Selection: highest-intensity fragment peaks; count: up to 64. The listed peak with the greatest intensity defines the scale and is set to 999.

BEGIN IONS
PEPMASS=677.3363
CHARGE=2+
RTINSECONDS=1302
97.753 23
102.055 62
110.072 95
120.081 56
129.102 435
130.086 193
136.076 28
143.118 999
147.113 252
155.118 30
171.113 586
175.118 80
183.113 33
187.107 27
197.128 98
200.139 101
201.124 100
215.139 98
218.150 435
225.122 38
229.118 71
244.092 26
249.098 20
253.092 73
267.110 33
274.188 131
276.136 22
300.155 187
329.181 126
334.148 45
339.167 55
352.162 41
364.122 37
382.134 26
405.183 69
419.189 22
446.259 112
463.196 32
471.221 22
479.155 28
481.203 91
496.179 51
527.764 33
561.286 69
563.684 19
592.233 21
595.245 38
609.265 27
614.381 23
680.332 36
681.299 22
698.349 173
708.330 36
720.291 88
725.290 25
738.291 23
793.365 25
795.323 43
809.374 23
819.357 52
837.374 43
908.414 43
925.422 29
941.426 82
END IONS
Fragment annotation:
y(1) +K 147.113
y(2) +A 218.150
y(4) +VE 446.259
y(5) +D 561.286
y(6) +H 698.349
y(8) +NE 941.426
y(8)(2+) 471.221
y(9)(2+) +L 527.764
b(2) +AV 171.113
b(3) +E 300.155
b(8) 908.414
y(1)-H2O 129.102
y(1)-NH3 130.086
y(2)-H2O 200.139
y(2)-NH3 201.124
y(3)-H2O 329.181
y(6)-H2O 680.332
y(7)-H2O 809.374
a(2) 143.118
internal-VE 229.118
internal-NE 244.092
internal-EH-H2O 249.098
internal-HD 253.092
internal-EH 267.110
internal-HDV 352.162
internal-EHD-H2O 364.122
internal-EHD 382.134
internal-EHDV 481.203
internal-NEHD 496.179
immonium E 102.055
immonium H 110.072
Rank 1: AVELNEHDVEAK (confidence 99%)
Modifications: none
Error: +0.6 ppm
Share of listed intensity explained: 76%
Cleavages seen: 8 of 11
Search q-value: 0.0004
Protein: TPR repeat-containing protein yrrB (yrrB, A0A0B6AHF1)
Residues: 129-140
Organism: Priestia megaterium
Observed mass: 1352.658 Da

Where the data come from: organism=Priestia megaterium NBRC 15308 = ATCC 14581. Conditions of this sample: strain: NBRC 15308 (ATCC 14581). Enzymatic digestion was performed using trypsin. The measurements were made on Q Exactive.